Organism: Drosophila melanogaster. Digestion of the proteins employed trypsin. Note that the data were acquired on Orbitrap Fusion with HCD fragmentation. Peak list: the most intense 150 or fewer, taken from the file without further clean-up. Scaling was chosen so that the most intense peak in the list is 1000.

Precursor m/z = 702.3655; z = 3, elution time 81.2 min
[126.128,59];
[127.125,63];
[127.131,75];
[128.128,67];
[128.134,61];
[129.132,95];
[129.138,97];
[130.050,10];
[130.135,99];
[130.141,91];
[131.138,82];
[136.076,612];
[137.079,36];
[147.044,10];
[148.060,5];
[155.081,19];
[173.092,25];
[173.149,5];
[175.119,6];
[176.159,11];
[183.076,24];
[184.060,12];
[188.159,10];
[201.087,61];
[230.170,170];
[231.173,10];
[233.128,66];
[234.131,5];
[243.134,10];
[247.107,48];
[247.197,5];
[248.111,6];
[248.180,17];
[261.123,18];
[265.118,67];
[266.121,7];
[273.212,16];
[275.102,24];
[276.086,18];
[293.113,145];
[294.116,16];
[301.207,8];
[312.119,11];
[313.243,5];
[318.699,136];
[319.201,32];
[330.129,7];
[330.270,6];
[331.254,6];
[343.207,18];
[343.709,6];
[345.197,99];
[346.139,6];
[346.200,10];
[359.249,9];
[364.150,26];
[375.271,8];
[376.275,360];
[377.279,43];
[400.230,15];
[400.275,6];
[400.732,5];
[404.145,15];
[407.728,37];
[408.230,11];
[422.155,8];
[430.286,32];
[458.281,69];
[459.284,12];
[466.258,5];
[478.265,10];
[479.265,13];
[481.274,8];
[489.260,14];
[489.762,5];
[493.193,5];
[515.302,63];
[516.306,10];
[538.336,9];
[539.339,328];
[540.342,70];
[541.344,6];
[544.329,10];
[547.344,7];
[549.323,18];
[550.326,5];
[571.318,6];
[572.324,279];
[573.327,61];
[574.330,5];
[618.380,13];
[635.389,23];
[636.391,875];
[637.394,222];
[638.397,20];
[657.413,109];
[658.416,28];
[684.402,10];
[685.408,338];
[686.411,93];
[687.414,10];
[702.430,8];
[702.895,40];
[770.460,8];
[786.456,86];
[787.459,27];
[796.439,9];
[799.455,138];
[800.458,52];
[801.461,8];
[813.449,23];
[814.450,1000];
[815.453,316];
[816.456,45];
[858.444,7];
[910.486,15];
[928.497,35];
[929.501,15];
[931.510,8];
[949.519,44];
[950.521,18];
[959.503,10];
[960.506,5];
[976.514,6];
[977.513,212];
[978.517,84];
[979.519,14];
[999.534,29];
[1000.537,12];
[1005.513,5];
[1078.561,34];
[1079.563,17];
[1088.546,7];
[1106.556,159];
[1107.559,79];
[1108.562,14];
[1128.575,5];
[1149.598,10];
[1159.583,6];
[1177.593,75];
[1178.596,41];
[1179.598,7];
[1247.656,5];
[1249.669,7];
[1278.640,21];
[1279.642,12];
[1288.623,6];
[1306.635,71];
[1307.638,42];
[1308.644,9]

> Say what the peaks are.
376.275 y1 +K(tmt), 539.339 y2 +Y, 636.391 y3 +P, 318.699 y3^2+, 799.455 y4 +Y, 400.230 y4^2+, 928.497 y5 +E, 999.534 y6 +A, 1128.575 y7 +E, 345.197 b1 +(tmt)-D, 458.281 b2 +I, 515.302 b3 +G, 572.324 b4 +G, 685.408 b5 +L, 814.450 b6 +E, 977.513 b7 +Y, 1106.556 b8 +E, 1177.593 b9 +A, 1306.635 b10 +E, 359.249 y1-17, 618.380 y3-18, 910.486 y5-18, 796.439 b6-18, 959.503 b7-18, 1088.546 b8-18, 1159.583 b9-18, 1288.623 b10-18, 430.286 a2, 544.329 a4, 657.413 a5, 786.456 a6, 949.519 a7, 1078.561 a8, 1149.598 a9, 1278.640 a10, 173.092 internal-EA-28, 183.076 internal-EA-18, 201.087 internal-EA, 233.128 internal-YP-28, 243.134 internal-LE, 261.123 internal-YP, 265.118 internal-EY-28, 275.102 internal-EY-18, 293.113 internal-EY, 312.119 internal-EAE-18, 330.129 internal-EAE, 346.139 internal-YEA-18, 364.150 internal-YEA, 404.145 internal-EYE-18, 422.155 internal-EYE, 493.193 internal-EYEA, 136.076 imm(Y), 230.170 whole tag, 126.128 reporter ion, 127.125 reporter ion, 127.131 reporter ion, 128.128 reporter ion, 128.134 reporter ion, 129.132 reporter ion, 129.138 reporter ion, 130.135 reporter ion, 130.141 reporter ion, 131.138 reporter ion, 137.079 imm(Y) isotope, 231.173 whole tag isotope, 234.131 internal-YP-28 isotope, 266.121 internal-EY-28 isotope, 294.116 internal-EY isotope, 319.201 y3^2+ isotope, 346.200 b1 isotope, 377.279 y1 isotope, 400.732 y4^2+ isotope, 459.284 b2 isotope, 516.306 b3 isotope, 540.342 y2 isotope, 541.344 y2 2nd isotope, 573.327 b4 isotope, 574.330 b4 2nd isotope, 637.394 y3 isotope, 638.397 y3 2nd isotope, 658.416 a5 isotope, 686.411 b5 isotope, 687.414 b5 2nd isotope, 787.459 a6 isotope, 800.458 y4 isotope, 801.461 y4 2nd isotope, 815.453 b6 isotope, 816.456 b6 2nd isotope, 929.501 y5 isotope, 950.521 a7 isotope, 960.506 b7-18 isotope, 978.517 b7 isotope, 979.519 b7 2nd isotope, 1000.537 y6 isotope, 1079.563 a8 isotope, 1107.559 b8 isotope, 1108.562 b8 2nd isotope, 1178.596 b9 isotope, 1179.598 b9 2nd isotope, 1279.642 a10 isotope, 1307.638 b10 isotope, 1308.644 b10 2nd isotope

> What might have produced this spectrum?
(tmt)-DIGGLEYEAEYPYK(tmt)
Match confidence: 0.99
Other contenders: -

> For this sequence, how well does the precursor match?
Calc. m/z 702.3663, error -1.1 ppm.